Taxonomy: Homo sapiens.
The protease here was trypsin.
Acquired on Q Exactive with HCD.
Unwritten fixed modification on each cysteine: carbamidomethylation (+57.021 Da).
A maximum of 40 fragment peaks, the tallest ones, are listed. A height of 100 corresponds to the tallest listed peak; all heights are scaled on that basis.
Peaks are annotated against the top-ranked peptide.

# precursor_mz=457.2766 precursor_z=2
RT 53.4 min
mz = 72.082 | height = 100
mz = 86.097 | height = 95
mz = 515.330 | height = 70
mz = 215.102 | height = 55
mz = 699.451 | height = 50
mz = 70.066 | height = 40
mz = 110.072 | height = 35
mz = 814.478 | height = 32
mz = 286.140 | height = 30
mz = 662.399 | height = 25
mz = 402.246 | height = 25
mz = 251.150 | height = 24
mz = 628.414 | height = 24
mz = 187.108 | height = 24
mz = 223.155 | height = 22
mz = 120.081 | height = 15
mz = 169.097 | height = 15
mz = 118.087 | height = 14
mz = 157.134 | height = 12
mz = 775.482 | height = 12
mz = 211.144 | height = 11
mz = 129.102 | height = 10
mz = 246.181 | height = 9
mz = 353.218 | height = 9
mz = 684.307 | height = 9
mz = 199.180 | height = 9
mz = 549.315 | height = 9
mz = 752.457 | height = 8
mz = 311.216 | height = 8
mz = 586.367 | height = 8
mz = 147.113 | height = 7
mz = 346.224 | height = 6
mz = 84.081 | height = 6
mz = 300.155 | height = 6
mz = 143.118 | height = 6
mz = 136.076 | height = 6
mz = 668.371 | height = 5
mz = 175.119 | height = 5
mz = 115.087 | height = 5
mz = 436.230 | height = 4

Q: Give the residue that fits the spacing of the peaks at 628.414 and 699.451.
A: The gap amounts to 71.037; the matching residue is alanine (A) at residue mass 71.037.

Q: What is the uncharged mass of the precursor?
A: By the relation M = (m/z − 1.00728) × 2, M is 912.539 Da.

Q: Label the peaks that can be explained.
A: y(3) (402.246); y(4) (515.330); y(5) (628.414); y(6) (699.451); y(7) (814.478); b(2) (215.102); b(3) (286.140); a(2) (187.108); DAI internal (300.155); imm. V (72.082); imm. L/I (86.097)

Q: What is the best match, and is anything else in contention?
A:
1) VDAILNRI | very high, 99%

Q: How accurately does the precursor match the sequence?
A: The calculated m/z comes out at 457.2769, for an error of -0.7 ppm.

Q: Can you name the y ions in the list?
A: y3, y4, y5, y6 and y7.

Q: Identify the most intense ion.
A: That's imm. V at m/z 72.082, in other words the immonium ion of valine.

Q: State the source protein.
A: Collagen alpha-3(VI) chain (COL6A3, P12111), residues 1862 to 1869.